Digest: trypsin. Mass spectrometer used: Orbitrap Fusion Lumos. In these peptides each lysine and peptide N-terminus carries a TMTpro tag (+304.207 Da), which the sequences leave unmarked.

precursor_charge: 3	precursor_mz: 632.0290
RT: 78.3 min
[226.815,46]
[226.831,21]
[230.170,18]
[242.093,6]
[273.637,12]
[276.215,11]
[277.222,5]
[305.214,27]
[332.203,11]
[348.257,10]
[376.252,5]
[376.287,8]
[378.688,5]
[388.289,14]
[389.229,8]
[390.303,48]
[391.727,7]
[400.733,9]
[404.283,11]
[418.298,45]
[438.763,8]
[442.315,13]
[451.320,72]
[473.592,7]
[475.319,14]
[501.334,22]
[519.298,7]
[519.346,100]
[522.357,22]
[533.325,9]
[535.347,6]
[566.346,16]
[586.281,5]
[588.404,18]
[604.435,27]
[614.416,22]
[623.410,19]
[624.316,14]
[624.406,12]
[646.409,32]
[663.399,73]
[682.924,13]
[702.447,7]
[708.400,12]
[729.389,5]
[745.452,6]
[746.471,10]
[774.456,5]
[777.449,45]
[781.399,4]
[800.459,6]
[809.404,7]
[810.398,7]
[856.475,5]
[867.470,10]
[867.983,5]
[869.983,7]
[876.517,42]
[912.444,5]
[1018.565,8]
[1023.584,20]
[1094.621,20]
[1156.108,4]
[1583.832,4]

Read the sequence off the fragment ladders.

For precursor m/z 632.0290 and charge 3+: neutral mass 1893.065 Da.

Beginning at water plus a proton (19.018), read the y ions from the C-terminus:
y1 451.320: +432.302 = K(+304.21)
y2 566.346: +115.026 = D
y3 663.399: +97.053 = P
y4 800.459: +137.060 = H
y6 1018.565: +218.106 = a gap, perhaps A + F
Going from the last y ion to the whole peptide (MH+): 875.51 = a gap, not read here

Here is the b series, read from the N-terminus and starting from a proton (1.007):
b1 404.283: +403.276 = V with the terminal +304.21
b2 533.325: +129.042 = E
b3 646.409: +113.084 = L/I
b4 777.449: +131.040 = M
b5 876.517: +99.068 = V
b6 1023.584: +147.067 = F
b7 1094.621: +71.037 = A

The spectrum is assigned to VELMVFAHPDK, calculated mass 1893.068 Da. These steps cannot tell L from I.

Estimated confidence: firm, 99%
Annotation:
* 663.399 = y3+
* 451.320 = y1+
* 777.449 = b4+
* 876.517 = b5+
* 646.409 = b3+
* 305.214 = intact tag
* 1023.584 = b6+
* 1094.621 = b7+
* 566.346 = y2+
* 332.203 = y3++
* 404.283 = b1+
* 400.733 = y4++
* 533.325 = b2+
* 1018.565 = y6+
* 376.287 = a1+
* 391.727 = y4-H2O++
* 800.459 = y4+